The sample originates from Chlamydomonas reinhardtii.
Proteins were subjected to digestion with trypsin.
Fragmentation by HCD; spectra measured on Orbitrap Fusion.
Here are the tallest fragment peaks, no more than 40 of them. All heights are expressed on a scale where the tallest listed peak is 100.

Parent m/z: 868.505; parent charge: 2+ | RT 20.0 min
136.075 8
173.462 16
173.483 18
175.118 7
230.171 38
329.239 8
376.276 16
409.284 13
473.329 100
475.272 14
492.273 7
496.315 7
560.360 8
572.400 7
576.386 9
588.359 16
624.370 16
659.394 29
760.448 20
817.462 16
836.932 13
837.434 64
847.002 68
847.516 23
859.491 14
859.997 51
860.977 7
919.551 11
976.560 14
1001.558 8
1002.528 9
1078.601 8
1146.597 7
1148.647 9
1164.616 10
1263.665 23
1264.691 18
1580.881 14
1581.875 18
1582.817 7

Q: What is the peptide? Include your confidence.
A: [+229.1629]-SSALATGPSYVPK[+229.1629]
Posterior probability: 0.99
Other possibilities: none close

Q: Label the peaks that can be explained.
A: 376.276: y1 | 473.329: y2 | 572.400: y3 | 919.551: y6 | 976.560: y7 | 1148.647: y9 | 475.272: b3 | 588.359: b4 | 659.394: b5 | 760.448: b6 | 817.462: b7 | 1001.558: b9 | 1164.616: b10 | 1263.665: b11 | 1146.597: b10-H2O | 560.360: a4 | 859.491: parent-H2O++ | 859.997: parent-NH3++ | 136.075: imm(Y) | 230.171: tag ion